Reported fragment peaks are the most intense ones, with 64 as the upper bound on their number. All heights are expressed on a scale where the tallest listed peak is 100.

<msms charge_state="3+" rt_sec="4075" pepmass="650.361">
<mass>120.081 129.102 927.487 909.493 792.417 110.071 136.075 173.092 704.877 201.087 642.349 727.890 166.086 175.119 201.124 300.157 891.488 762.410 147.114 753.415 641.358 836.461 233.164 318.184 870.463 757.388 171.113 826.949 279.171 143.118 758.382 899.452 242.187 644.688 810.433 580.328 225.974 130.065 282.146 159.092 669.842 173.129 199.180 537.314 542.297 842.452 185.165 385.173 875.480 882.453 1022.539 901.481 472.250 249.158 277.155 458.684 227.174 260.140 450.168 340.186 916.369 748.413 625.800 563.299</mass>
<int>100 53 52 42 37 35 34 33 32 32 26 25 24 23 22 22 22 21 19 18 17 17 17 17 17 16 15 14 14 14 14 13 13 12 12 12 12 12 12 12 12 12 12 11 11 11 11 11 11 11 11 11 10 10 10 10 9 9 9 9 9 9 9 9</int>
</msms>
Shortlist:
  EAVLKPGDVIGLGHHFLF	secure
Modified residues: none
Chemical formula: C93H141N23O23
Calculated mass: 1948.0571 Da
Share of listed intensity explained: 51%
Cleavages seen: 12 of 17
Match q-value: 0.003
Observed mass: 1948.061 Da
Specificity: one end was not made by the enzyme
Residues the ladder does not order: E1-A2, L4-K5, P6-D8, G13-H14
Assigned peaks: 166.086 y1 | 279.171 y2 | 563.299 y4 | 757.388 y6 | 870.463 y7 | 927.487 y8 | 704.877 y13++ | 201.087 b2 | 300.157 b3 | 810.433 b8 | 909.493 b9 | 762.410 b15++ | 282.146 b3-H2O | 792.417 b8-H2O | 891.488 b9-H2O | 753.415 b15-H2O++ | 826.949 b16-H2O++ | 173.092 a2 | 644.688 p-NH3+++ | 143.118 internal AV-CO | 171.113 internal AV | 242.187 internal LK | 110.071 imm H | 120.081 imm F

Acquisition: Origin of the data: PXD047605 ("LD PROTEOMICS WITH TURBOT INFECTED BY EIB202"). Sample source (organism): Scophthalmus maximus. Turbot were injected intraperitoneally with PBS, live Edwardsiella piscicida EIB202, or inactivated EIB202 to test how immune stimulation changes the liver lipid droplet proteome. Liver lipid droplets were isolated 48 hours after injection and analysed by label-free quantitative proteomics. Sample conditions: material: liver lipid droplets; time: 48 hours post-injection; treatment: PBS injection (control). Proteins were digested with trypsin. The instrument was Q Exactive HF, and the fragmentation method was HCD.